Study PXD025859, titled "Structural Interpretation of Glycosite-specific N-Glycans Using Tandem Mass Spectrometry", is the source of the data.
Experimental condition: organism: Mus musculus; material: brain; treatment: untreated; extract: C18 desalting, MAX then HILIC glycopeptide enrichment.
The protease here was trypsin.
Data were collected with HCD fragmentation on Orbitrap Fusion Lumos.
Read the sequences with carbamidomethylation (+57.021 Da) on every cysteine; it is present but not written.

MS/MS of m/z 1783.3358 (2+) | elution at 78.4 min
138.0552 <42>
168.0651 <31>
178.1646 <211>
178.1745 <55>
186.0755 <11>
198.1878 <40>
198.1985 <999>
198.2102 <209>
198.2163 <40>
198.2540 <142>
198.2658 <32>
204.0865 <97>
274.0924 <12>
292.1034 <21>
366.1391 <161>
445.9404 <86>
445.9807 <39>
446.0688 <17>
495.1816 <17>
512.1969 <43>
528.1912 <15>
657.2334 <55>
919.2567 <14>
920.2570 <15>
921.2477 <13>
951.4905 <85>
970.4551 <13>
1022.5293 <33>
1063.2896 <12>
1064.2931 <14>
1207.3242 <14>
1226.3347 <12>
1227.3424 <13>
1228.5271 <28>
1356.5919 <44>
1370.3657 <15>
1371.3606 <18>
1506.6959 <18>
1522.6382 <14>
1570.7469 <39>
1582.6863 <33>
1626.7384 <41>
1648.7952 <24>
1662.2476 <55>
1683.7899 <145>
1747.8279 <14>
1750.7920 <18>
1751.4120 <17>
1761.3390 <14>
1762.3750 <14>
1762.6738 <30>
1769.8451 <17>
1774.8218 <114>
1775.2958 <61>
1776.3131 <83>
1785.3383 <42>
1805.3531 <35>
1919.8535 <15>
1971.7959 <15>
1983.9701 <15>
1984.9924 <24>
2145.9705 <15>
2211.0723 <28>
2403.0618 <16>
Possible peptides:
1. AEPEKSEGAAEEQPEPAPAPEQEAAAPGPAAGGEAPK (60%)
Observed mass: 3564.657 Da
Peaks accounted for: 951.49 is y11+, 970.46 is b10+, 1022.53 is y12+, 1228.53 is b12+, 1356.59 is b13+, 1582.69 is b15+, 1747.83 is y36++, 1750.79 is b17+, 1774.82 is p-NH3++, 1983.97 is y22+